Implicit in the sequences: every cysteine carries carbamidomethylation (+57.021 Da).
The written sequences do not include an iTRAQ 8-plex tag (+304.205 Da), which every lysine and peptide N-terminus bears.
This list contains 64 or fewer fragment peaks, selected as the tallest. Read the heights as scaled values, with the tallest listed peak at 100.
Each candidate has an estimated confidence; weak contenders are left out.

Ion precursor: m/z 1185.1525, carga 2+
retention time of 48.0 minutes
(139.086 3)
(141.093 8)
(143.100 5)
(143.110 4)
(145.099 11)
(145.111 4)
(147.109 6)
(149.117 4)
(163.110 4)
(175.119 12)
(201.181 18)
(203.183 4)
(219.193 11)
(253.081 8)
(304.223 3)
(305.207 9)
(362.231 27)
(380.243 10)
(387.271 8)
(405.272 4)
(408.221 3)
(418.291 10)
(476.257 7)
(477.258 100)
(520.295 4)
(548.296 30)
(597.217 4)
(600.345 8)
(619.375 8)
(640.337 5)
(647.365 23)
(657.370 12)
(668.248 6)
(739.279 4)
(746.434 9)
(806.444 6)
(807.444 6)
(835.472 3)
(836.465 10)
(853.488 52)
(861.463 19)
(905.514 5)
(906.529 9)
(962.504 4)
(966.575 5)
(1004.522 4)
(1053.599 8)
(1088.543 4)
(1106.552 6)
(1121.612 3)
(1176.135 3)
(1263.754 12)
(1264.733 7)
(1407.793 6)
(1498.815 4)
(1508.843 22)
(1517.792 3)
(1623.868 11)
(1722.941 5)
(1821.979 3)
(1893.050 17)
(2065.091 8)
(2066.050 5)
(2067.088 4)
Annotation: 175.119 -> y1; 362.231 -> b1; 408.221 -> internal PVGPG; 477.258 -> b2; 520.295 -> a3; 548.296 -> b3; 600.345 -> y6; 640.337 -> y7-NH3; 647.365 -> b4; 657.370 -> y7; 746.434 -> b5; 835.472 -> y9-H2O; 836.465 -> y9-NH3; 853.488 -> y9; 861.463 -> b6; 962.504 -> b7; 966.575 -> y10; 1004.522 -> y21++; 1053.599 -> y11; 1088.543 -> b9-H2O; 1106.552 -> b9; 1176.135 -> prec-H2O++; 1263.754 -> y13; 1407.793 -> y15; 1498.815 -> b13-H2O; 1508.843 -> y16; 1623.868 -> y17; 1722.941 -> y18; 1821.979 -> y19; 1893.050 -> y20
Rank 1: GN(+0.98)AVVDTGSPISIPVGPGTLGR [0.99]
PTMs: deamidation on N2; Calculated monoisotopic mass: 2368.2905 Da; Precursor mass error: -0.0 ppm; Bond coverage: 14 of 21; Stretches of unproven order: G8-S9, P10-I11, P14-V15, P17-G21

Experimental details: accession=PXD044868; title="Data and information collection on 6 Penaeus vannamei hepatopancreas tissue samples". Sample origin: Penaeus vannamei. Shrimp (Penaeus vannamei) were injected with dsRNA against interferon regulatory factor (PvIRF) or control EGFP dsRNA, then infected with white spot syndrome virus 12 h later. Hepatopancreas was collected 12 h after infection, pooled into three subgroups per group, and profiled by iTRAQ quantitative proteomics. The sample: material: hepatopancreas; treatment: white spot syndrome virus infection; time: 12 h post infection. For digestion, trypsin was used. Recorded on Q Exactive HF.